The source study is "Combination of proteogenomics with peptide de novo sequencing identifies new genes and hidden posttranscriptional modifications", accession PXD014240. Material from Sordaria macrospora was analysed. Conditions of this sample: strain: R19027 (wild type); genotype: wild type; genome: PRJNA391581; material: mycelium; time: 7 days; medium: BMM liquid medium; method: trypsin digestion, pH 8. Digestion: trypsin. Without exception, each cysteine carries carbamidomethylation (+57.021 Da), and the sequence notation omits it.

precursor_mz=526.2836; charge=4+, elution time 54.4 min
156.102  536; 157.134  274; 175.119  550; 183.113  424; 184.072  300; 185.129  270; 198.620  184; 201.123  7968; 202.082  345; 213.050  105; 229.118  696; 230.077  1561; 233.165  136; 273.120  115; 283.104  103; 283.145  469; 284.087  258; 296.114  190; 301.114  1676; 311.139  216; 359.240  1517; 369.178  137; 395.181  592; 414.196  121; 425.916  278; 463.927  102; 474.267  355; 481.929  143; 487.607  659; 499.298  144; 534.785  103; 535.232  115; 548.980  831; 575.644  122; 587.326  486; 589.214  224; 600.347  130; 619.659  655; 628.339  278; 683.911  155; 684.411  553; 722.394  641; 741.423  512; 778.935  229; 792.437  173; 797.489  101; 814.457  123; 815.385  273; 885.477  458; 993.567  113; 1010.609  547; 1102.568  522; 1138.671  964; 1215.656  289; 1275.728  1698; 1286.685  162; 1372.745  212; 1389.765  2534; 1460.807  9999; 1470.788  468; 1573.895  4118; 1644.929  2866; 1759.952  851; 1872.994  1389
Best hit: DINDAIANHQGRLPIDLAR (very strong, 99%)
Modified residues: none | Calculated mass: 2101.1028 Da | Mass error: +1.2 ppm | Neutral mass: 2101.105 Da
What each peak is:
  157.134 int(AI-CO)
  175.119 y1
  185.129 int(AI)
  201.123 a2
  202.082 int(ND-CO)
  229.118 b2
  230.077 int(ND)
  301.114 int(NDA)
  359.240 y3
  414.196 int(INDA)
  425.916 y11(3+)
  463.927 y12(3+)
  474.267 y4
  487.607 y13(3+)
  548.980 y15(3+)
  587.326 y16(3+)
  619.659 b17(3+)
  722.394 y13-NH3(2+)
  778.935 y14-NH3(2+)
  797.489 y7
  814.457 y15-NH3(2+)
  1010.609 y9
  1138.671 y10
  1275.728 y11
  1372.745 y12-NH3
  1389.765 y12
  1460.807 y13
  1573.895 y14
  1644.929 y15
  1759.952 y16